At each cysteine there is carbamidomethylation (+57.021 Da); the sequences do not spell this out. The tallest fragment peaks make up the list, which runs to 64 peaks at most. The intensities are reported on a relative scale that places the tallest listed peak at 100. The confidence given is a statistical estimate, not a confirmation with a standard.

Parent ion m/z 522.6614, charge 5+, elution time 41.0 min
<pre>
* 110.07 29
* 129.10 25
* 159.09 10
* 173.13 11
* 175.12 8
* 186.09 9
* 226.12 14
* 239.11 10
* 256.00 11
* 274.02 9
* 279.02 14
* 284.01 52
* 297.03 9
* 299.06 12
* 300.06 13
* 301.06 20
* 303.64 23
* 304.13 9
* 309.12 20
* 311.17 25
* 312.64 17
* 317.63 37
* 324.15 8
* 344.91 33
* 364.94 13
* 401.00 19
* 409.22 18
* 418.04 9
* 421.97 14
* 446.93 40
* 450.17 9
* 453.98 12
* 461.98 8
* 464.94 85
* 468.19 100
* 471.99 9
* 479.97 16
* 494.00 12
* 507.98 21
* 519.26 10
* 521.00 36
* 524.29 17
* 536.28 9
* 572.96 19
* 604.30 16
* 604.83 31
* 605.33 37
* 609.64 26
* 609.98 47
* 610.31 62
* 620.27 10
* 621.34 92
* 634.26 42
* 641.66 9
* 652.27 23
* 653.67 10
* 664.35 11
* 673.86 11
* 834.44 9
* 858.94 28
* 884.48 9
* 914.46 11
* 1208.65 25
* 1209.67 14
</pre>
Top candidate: HTDNPSIQGQWHPFTNKPTTFR
Assignment confidence: fairly high, 90%
Modifications: none
Calculated monoisotopic mass: 2608.2571 Da
Mass error: +5.2 ppm
Backbone bonds with an ion: 8 of 21
Taxon: Homo sapiens
Observed mass: 2608.271 Da
Peak assignments:
imm(H) 110.07
imm(W) 159.09
y1 175.12
b2 239.11
y5++ 311.17
b6-H2O++ 317.63
b4-H2O 450.17
b4 468.19
precursor-NH3^5 519.26
y4 524.29
y14+++ 572.96
y10++ 604.83
y10++ iso1 605.33
y5 621.34
b6-H2O 634.26
b6 652.27
y11-H2O++ 664.35
y14++ 858.94
y15-NH3++ 914.46
y10 1208.65

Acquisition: Sample organism: Homo sapiens. For these spectra the fragmentation method was HCD.